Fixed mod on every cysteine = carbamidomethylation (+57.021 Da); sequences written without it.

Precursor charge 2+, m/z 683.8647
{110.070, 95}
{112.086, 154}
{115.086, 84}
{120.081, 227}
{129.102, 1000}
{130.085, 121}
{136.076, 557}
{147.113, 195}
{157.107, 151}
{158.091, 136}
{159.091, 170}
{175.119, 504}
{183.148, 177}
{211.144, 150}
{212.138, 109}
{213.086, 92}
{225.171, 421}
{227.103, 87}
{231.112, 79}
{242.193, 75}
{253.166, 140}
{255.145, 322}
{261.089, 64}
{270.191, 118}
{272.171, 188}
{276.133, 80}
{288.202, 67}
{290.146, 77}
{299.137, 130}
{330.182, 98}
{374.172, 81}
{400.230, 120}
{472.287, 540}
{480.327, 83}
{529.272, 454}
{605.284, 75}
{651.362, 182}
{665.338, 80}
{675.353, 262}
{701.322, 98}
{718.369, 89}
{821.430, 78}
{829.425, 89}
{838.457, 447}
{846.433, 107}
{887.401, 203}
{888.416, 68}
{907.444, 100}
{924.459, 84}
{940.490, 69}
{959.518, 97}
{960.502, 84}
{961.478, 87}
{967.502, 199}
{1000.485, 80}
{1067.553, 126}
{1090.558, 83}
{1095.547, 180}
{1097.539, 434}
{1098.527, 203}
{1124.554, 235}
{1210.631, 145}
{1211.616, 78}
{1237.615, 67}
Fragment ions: 175.12 is y1; 272.17 is y2; 400.23 is y3; 529.27 is y4; 701.32 is y6; 887.40 is y7; 1000.49 is y8; 1097.54 is y9; 1210.63 is y10; 270.19 is b2; 480.33 is b4; 838.46 is b7; 967.50 is b8; 157.11 is y1-H2O; 158.09 is y1-NH3; 255.15 is y2-NH3; 253.17 is b2-NH3; 821.43 is b7-NH3; 675.35 is parent-NH3++; 112.09 is Imm-R-NH3; 159.09 is Imm-W
Proposed peptides:
* RLPLWGDEQPR (confident, 99%)
Chemical formula: C61H95N19O17 | Error: -0.4 ppm | Intensity explained: 40% | Bonds covered: 9 of 10

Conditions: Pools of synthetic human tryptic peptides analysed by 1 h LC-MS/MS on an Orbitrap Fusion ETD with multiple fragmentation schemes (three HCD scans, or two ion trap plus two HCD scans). Sample details: run type: standard. Dissociation method: HCD. Sample: chemically synthesised peptides.